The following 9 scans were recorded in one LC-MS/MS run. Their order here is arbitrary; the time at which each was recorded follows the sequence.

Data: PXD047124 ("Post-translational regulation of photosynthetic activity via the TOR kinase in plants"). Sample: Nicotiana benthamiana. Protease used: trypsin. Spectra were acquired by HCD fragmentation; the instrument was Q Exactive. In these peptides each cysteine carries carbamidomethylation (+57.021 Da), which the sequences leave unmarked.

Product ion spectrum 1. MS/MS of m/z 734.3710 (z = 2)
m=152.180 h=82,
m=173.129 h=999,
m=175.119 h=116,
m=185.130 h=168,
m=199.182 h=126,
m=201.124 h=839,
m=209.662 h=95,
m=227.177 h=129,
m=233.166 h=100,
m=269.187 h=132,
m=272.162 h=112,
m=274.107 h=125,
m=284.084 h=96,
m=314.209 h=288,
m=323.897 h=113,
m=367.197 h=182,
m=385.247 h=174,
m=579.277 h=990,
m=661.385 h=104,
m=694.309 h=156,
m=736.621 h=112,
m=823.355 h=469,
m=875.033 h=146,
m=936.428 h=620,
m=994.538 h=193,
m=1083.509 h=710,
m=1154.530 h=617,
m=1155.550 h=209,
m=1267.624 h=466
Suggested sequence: TVIAFIEDPDGYK (0.99)
Fragment annotation: 173.129: a2, 579.277: y5, 201.124: b2, 1083.509: y9, 936.428: y8, 1154.530: y10, 823.355: y7, 1267.624: y11, 314.209: b3, 367.197: y3, 385.247: b4, 185.130: IA internal, 694.309: y6
Retention time: 36.5 min

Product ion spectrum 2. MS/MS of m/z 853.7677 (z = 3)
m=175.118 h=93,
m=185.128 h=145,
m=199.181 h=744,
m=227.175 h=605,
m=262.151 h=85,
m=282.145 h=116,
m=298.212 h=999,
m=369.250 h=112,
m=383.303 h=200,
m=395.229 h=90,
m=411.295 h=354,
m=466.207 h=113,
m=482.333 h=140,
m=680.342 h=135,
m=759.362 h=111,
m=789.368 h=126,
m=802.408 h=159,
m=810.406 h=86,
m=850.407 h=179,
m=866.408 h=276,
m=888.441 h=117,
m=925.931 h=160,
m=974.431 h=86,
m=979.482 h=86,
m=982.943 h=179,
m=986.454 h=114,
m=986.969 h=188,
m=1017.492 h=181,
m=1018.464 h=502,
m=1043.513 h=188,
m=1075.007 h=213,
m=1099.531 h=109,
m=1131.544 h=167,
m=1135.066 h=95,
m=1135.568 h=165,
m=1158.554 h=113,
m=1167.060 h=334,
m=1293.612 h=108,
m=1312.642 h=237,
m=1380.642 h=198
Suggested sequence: LIALLANGEFHSGEQLGETLGM[Oxidation]SR (0.99)
Fragment annotation: 298.212: b3, 199.181: a2, 227.175: b2, 1018.464: y19++, 411.295: b4, 1167.060: y22++, 866.408: y8, 1075.007: y20++, 383.303: a4, 1380.642: y13, 982.943: y18++, 1131.544: y21++, 1135.568: y22-CH4SO++ 13C, 925.931: y17++, 802.408: y8-CH4SO, 185.128: IA internal, 680.342: y6, 466.207: y4, 1158.554: y22-NH3++, 369.250: ALLA internal, 759.362: y14++, 1293.612: y12, 1135.066: y22-CH4SO++, 175.118: y1, 974.431: y18-NH3++, 979.482: y9, 262.151: y2
Retention time: 46.9 min

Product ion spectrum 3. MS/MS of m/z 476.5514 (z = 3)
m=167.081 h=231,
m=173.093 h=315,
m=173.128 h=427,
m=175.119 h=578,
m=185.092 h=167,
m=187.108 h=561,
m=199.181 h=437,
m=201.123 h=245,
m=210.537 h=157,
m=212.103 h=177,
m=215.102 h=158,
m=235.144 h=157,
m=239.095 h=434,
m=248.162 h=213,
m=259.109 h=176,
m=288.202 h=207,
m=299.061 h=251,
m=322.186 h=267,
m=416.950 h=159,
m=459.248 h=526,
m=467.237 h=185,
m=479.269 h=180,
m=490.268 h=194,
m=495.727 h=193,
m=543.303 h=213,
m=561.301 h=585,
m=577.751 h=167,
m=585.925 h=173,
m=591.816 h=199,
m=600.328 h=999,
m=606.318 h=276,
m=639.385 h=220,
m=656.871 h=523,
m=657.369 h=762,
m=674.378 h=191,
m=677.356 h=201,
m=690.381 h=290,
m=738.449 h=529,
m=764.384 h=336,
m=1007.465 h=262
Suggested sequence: TATM[Oxidation]QDSAFHFR (0.99)
Fragment annotation: 175.119: y1, 459.248: y3, 764.384: y6, 173.093: b2, 606.318: y4, 322.186: y2, 1007.465: y8, 677.356: y5, 495.727: y8-NH3++, 577.751: y9++
Retention time: 22.7 min

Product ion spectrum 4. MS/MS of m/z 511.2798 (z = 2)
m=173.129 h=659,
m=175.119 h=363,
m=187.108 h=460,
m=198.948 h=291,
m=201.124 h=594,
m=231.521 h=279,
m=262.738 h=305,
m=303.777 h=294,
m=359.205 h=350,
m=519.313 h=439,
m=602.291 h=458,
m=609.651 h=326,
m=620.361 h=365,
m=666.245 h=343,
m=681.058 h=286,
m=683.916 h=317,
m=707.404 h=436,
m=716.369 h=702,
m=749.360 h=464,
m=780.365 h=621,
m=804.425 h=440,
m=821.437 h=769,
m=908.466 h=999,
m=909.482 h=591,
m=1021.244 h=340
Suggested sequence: LSNSTTTLGK (0.99)
Fragment annotation: 908.466: y9, 821.437: y8, 173.129: a2, 201.124: b2, 187.108: y2-NH3, 519.313: y5, 620.361: y6
Retention time: 11.4 min

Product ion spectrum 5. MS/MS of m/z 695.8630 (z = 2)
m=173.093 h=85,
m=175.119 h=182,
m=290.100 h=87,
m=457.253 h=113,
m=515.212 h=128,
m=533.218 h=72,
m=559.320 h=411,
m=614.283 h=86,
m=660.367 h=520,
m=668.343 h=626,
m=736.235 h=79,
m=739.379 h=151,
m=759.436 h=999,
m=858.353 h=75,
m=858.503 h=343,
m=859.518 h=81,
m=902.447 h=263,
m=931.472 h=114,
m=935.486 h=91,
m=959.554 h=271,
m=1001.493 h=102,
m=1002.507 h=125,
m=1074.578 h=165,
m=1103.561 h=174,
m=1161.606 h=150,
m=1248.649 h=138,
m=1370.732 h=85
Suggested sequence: AASSDTVVTPSSLR (0.99)
Fragment annotation: 759.436: y7, 660.367: y6, 559.320: y5, 858.503: y8, 959.554: y9, 175.119: y1, 1074.578: y10, 1161.606: y11, 1248.649: y12, 515.212: b6-H2O, 290.100: SSD internal, 614.283: b7-H2O, 533.218: b6
Retention time: 19.3 min

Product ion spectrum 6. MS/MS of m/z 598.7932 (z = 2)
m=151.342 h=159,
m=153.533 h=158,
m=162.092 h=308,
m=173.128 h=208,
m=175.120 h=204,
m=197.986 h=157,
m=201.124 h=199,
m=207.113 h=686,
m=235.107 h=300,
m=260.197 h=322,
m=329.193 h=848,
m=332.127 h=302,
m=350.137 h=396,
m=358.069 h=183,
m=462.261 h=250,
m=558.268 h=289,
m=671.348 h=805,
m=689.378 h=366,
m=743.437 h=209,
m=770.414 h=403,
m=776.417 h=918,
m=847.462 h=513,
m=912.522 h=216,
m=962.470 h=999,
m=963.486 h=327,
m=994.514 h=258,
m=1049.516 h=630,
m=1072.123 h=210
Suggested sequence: FSDASVQSDIK (0.99)
Fragment annotation: 962.470: y9, 776.417: y7, 207.113: a2, 1049.516: y10, 847.462: y8, 350.137: b3, 689.378: y6, 260.197: y2, 332.127: b3-H2O, 235.107: b2, 462.261: y4
Retention time: 18.2 min

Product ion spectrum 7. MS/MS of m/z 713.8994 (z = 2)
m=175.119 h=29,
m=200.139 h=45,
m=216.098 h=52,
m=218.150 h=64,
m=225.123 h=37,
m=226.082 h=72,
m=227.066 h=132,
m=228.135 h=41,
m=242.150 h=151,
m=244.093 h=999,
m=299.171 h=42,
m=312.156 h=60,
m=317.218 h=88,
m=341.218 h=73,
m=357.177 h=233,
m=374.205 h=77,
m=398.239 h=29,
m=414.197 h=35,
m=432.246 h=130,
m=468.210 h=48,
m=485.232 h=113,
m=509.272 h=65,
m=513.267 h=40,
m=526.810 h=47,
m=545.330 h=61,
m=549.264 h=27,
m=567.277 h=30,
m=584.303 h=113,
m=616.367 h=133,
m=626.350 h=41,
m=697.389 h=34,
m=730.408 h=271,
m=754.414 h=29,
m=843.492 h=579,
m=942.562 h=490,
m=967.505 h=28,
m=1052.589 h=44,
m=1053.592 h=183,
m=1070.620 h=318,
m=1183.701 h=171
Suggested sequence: DQLQVLNALDVAK (0.99)
Fragment annotation: 244.093: b2, 843.492: y8, 942.562: y9, 1070.620: y10, 730.408: y7, 357.177: b3, 1053.592: y10-NH3, 1183.701: y11, 242.150: QL internal, 616.367: y6, 227.066: b2-NH3, 432.246: y4, 485.232: b4, 584.303: b5, 317.218: y3, 341.218: LQV internal, 226.082: b2-H2O, 218.150: y2, 545.330: y5, 216.098: a2, 468.210: b4-NH3, 526.810: y10-H2O++, 200.139: y2-H2O, 299.171: LNA internal, 228.135: QV internal, 414.197: NALD internal, 697.389: b6, 567.277: b5-NH3, 398.239: VLNA internal
Retention time: 38.0 min

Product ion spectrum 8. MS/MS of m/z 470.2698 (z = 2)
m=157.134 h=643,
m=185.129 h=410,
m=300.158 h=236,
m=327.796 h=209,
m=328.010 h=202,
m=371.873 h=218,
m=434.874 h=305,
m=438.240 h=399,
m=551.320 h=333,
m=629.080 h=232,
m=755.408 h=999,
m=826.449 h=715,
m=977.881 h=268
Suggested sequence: LAGFLGFSK (0.99)
Fragment annotation: 755.408: y7, 826.449: y8, 157.134: a2, 185.129: b2, 438.240: y4, 551.320: y5
Retention time: 33.4 min

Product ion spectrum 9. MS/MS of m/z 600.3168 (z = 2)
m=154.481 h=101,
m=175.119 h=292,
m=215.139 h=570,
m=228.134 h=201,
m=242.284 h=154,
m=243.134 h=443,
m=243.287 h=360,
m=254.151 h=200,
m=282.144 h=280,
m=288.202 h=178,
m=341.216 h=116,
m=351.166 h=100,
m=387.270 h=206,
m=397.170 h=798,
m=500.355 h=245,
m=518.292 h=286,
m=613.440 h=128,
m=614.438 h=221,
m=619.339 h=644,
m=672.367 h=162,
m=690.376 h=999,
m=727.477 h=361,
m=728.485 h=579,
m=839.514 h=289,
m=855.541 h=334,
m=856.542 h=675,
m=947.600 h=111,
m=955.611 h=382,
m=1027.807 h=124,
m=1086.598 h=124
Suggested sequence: [Gln->pyro-Glu]-QGIDLATTLER (0.99)
Fragment annotation: 690.376: y6, 397.170: b4, 619.339: y5, 175.119: y1, 518.292: y4, 282.144: b3, 254.151: a3, 672.367: y6-H2O
Further peaks fit a co-eluting peptide: ELVQNLLVLR/2 at m/z 598.87, with 243.134: b2, 288.202: y2, 387.270: y3, 500.355: y4, 613.440: y5, 727.477: y6, 855.541: y7
Retention time: 38.2 min